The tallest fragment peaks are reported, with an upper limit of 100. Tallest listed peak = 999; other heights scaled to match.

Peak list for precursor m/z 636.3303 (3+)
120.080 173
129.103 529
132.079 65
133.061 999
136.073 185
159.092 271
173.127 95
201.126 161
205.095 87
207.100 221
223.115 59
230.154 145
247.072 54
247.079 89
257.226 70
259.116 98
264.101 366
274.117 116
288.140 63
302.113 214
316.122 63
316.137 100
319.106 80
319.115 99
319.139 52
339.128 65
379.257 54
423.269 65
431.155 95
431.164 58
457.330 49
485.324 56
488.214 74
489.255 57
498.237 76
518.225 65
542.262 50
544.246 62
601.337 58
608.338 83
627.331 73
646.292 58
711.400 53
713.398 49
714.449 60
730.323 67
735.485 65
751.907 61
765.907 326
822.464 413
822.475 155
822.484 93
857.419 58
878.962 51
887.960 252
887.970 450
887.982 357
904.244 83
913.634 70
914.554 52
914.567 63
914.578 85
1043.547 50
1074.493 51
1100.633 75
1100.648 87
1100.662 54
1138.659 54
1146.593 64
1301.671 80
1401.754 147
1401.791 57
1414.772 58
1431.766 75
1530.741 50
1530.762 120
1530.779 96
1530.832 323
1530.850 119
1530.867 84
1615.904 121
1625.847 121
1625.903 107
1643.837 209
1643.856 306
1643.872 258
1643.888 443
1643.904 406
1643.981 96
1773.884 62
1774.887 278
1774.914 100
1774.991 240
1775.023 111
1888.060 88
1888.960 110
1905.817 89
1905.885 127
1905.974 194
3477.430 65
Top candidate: TKKVEKTVWDWELMN, high
Elemental formula: C87H135N21O25S
Precursor error: +1.7 ppm
Share of listed intensity explained: 29%
Backbone bonds with an ion: 9 of 14
Annotated peaks:
y1: 133.061
y2: 264.101
b2: 230.154
b6: 714.449
b8: 914.567
b9: 1100.648
b10^2+: 608.338
b11: 1401.754
b12: 1530.779
b12^2+: 765.907
b13: 1643.872
b14: 1774.914
b14^2+: 887.960
y2-NH3: 247.072
y4-H2O: 488.214
y8-H2O: 1074.493
b13-H2O: 1625.847
b14-H2O^2+: 878.962
a13: 1615.904
int(DWE): 431.155
int(DWEL): 544.246
immonium W: 159.092

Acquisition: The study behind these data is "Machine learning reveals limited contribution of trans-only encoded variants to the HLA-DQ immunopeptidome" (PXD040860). Sample from Homo sapiens. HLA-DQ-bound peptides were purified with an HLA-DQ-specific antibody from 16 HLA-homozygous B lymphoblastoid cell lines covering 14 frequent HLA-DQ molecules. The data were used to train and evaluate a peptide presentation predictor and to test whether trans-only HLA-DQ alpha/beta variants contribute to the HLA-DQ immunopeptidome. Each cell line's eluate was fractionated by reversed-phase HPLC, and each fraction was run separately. The sample: run type: fraction series; strain: IHW09060; material: HLA-homozygous B lymphoblastoid cells; medium: RPMI with 15% fetal bovine serum and sodium pyruvate; extract: HLA-DQ-bound peptides (SPVL3 antibody affinity eluate); fraction: RP-HPLC fraction 23. The samples were not digested with a protease. Spectrometer: TripleTOF 5600.